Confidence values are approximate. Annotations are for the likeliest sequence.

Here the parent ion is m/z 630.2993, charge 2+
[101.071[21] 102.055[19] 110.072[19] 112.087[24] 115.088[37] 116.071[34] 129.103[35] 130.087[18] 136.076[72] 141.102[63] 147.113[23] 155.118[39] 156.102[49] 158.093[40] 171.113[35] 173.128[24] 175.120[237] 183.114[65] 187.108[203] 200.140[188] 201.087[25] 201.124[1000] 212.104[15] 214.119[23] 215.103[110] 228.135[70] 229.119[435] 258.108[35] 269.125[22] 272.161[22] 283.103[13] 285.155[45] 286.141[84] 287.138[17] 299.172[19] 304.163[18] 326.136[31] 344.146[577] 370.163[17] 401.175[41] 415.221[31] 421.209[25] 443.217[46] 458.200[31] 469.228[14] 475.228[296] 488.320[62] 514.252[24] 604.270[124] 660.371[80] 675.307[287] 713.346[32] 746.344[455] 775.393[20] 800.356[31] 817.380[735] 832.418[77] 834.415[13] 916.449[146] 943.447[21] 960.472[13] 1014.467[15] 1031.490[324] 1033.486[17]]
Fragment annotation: 175.120 [y1 +R] | 304.163 [y2 +E] | 475.228 [y4 +GN] | 604.270 [y5 +E] | 675.307 [y6 +A] | 746.344 [y7 +A] | 817.380 [y8 +A] | 916.449 [y9 +V] | 229.119 [b2 +DI] | 344.146 [b3 +D] | 443.217 [b4 +V] | 514.252 [b5 +A] | 158.093 [y1-NH3] | 287.138 [y2-NH3] | 401.175 [y3-NH3] | 458.200 [y4-NH3] | 800.356 [y8-NH3] | 326.136 [b3-H2O] | 201.124 [a2] | 415.221 [a4] | 171.113 [internal VA] | 187.108 [internal DV-CO] | 201.087 [internal AE] | 214.119 [internal AAA] | 215.103 [internal DV] | 258.108 [internal AEG] | 286.141 [internal DVA] | 102.055 [E immonium] | 112.087 [R-NH3 immonium]
Candidate peptides: {"DIDVAAAEGNER": "high"}
Modifications: none; Formula: C50H82N16O22; Explained intensity: 76%; Backbone bonds with an ion: 9 of 11; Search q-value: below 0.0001; Measured neutral mass: 1258.584 Da
Apparently also in the isolation window: NIAQGDGDLTVR, 2+, precursor 629.83. Ions: 228.135 [b2] | 299.172 [b3] | 488.320 [y4] | 660.371 [y6] | 775.393 [y7] | 832.418 [y8] | 960.472 [y9]

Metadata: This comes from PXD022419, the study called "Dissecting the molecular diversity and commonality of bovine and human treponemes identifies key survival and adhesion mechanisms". Sample details: material: cell pellet. The sample was digested using trypsin. Note that the instrument was Q Exactive.